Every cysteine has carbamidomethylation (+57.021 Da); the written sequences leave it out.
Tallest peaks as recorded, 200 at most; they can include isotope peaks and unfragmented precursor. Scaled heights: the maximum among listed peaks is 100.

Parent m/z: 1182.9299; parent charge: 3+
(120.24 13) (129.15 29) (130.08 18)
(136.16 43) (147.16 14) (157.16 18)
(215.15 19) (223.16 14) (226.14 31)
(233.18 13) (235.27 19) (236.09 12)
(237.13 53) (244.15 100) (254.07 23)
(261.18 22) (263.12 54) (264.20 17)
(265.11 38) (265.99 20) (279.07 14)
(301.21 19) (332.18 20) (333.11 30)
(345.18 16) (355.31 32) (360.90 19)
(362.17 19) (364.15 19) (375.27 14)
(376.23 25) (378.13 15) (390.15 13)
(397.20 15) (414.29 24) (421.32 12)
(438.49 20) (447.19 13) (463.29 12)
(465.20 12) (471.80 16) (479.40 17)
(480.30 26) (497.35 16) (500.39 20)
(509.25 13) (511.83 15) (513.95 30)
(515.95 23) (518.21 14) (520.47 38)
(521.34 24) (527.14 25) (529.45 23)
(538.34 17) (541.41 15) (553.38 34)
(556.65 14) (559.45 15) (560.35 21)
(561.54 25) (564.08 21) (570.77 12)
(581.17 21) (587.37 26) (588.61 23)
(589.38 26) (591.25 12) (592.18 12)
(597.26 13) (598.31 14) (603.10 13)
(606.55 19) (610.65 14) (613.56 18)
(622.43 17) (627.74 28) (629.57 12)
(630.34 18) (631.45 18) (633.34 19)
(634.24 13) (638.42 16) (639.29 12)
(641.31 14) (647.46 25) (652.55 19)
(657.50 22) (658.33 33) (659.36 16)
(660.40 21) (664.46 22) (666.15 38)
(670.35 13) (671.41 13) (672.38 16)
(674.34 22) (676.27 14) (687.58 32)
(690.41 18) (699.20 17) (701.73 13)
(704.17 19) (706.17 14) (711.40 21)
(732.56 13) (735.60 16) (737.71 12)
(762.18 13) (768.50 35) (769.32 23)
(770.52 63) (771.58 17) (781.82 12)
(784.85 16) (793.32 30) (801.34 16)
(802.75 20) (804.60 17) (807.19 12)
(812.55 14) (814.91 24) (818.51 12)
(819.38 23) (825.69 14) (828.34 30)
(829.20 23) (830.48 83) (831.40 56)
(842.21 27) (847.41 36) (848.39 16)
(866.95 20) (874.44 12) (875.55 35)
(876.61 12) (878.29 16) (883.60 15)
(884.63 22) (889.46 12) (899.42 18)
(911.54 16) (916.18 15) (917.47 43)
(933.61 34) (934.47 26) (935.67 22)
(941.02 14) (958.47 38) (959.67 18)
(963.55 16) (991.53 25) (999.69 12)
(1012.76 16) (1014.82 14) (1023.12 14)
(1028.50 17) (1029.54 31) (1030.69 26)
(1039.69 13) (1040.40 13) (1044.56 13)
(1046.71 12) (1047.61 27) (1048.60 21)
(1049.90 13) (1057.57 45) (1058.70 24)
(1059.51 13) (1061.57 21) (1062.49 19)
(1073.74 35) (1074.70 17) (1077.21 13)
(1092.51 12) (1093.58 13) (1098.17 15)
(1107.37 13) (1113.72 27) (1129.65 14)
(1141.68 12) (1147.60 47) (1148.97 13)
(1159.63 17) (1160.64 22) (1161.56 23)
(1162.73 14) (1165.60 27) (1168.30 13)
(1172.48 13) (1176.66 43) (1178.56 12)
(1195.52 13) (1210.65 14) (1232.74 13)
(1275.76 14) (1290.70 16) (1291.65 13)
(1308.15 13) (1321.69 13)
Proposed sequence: RPWFAGDKVTYVDFLAYDILDQYHIFEPK (99%)
Mass error: +0.5 ppm; Explained intensity: 22%; Neutral mass: 3545.768 Da
Fragment ions: imm F = 120.24; a1+ or y1-H2O+ = 129.15; imm Y = 136.16; y1+ = 147.16; a2+ or y2-H2O+ = 226.14; y2+ = 244.15; y4+ = 520.47; b4+ = 587.37; y5+ = 633.34; b5+ = 658.33; b5+ M+1 = 659.36; b13++ = 768.50; y6+ = 770.52; y6+ M+1 = 771.58; b7+ = 830.48; b7+ M+1 = 831.40; b14++ = 842.21; y7+ = 933.61; b8+ = 958.47; b9+ = 1057.57; b9+ M+1 = 1058.70; y8+ = 1061.57; y18++ = 1113.72; b19++ = 1129.65; y9+ = 1176.66; b11+ = 1321.69

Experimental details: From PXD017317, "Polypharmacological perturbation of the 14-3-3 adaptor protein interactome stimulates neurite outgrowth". Organism(s): Rattus norvegicus. Recorded for this sample: material: cortical neuron lysate; time: 7 days in vitro; extract: GST-14-3-3 epsilon pull-down. Digestion enzyme: trypsin. Analysis was carried out on Orbitrap Fusion. MS2 resolution: low (0.5 m/z tolerance).